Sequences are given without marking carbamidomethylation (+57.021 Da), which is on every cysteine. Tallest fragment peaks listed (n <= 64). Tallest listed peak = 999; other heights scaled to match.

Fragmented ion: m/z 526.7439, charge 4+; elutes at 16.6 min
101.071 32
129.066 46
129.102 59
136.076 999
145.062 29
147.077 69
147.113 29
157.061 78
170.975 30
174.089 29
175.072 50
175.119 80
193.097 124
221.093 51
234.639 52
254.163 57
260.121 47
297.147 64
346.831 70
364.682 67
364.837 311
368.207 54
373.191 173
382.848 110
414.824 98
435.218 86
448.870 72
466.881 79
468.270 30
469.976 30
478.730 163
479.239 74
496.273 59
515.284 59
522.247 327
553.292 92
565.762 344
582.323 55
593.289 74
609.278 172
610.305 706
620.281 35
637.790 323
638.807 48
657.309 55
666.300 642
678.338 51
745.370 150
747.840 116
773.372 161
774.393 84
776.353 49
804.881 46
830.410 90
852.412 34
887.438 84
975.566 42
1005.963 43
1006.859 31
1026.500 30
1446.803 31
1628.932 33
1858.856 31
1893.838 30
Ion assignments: 136.076 immonium Y, 610.305 b6, 666.300 y14^2+, 565.762 y11^2+, 522.247 y10^2+, 637.790 y13^2+, 609.278 y12^2+, 478.730 y9^2+, 773.372 b7, 745.370 a7, 193.097 int GY-CO, 747.840 y15^2+, 553.292 b5, 435.218 y8^2+, 175.119 y1, 157.061 int SS-H2O, 479.239 b4-NH3, 593.289 b6-NH3, 147.077 int SS-CO, 297.147 b6-NH3^2+, 254.163 b2, 368.207 b3, 678.338 y6-NH3, 221.093 int GY, 175.072 int SS, 776.353 y16^2+, 852.412 y8-NH3, 101.071 immonium Q, 145.062 int GS
Putative peptide: PRNQGGYGGSSSSSSYGSGRR
Match confidence: almost certain, 99%
Calculated monoisotopic mass: 2102.9478 Da
Share of listed intensity explained: 70%
Order taken from the database: P1-R2, Q4-G5, S14-R20

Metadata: The sample was sourced from Homo sapiens. Digest: trypsin. Fragmentation method: HCD.